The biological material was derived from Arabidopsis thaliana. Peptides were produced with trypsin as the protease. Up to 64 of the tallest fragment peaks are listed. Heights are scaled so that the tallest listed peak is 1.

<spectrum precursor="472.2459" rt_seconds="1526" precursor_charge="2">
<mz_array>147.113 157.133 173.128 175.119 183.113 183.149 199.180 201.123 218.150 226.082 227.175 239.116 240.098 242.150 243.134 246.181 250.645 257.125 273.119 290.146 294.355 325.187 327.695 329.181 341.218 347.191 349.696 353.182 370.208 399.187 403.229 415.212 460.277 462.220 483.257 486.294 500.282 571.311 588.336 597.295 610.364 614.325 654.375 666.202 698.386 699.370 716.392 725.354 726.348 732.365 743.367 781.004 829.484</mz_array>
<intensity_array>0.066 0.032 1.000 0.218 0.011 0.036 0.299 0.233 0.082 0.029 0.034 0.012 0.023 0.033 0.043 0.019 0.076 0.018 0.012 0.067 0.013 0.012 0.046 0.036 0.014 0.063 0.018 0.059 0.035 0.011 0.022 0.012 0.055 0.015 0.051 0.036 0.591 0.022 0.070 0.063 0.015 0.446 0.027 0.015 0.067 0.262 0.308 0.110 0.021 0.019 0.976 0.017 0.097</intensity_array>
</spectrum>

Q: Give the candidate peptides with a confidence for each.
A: SIENPIDR [0.99]

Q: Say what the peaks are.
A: 175.12 -> y_1, 290.15 -> y_2, 403.23 -> y_3, 500.28 -> y_4, 250.65 -> y_4²⁺, 614.33 -> y_5, 743.37 -> y_6, 201.12 -> b_2, 273.12 -> y_2-NH3, 483.26 -> y_4-NH3, 597.30 -> y_5-NH3, 725.35 -> y_6-H2O, 726.35 -> y_6-NH3, 183.11 -> b_2-H2O, 173.13 -> a_2, 243.13 -> int IE, 325.19 -> int NPI

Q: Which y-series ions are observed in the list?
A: y1, y2, y3, y4, y5 and y6.

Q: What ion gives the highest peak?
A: m/z 173.128 = a_2; the first 2 residues (SI), charge 1+, minus CO.

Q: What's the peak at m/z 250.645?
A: The ion y_4²⁺ gives the peak at m/z 250.645; it corresponds to the last 4 residues (PIDR), charge 2+.

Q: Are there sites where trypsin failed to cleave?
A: Zero.